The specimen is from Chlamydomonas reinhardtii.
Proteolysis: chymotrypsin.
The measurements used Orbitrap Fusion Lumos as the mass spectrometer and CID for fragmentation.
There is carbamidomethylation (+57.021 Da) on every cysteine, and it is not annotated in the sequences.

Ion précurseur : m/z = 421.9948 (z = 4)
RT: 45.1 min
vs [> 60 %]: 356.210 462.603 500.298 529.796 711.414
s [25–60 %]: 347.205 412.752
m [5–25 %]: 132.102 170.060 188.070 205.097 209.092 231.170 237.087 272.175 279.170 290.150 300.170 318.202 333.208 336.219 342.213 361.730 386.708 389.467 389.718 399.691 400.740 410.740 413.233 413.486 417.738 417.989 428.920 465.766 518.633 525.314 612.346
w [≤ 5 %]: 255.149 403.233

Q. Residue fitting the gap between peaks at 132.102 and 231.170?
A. The interval measures 99.068 and matches valine (V), residue mass 99.068.

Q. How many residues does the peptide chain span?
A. A total of 14 residues.

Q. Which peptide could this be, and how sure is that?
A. WITSRQIEAGRRVL [confident]

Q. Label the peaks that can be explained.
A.
m/z 132.10: y1
m/z 231.17: y2
m/z 272.18: a2
m/z 300.17: b2
m/z 336.22: y6++
m/z 347.21: y12++++
m/z 386.71: b6++
m/z 400.74: y7++
m/z 417.74: prec-NH3++++
m/z 417.99: prec-NH3++++ M+1
m/z 428.92: y11+++
m/z 462.60: y12+++
m/z 500.30: y13+++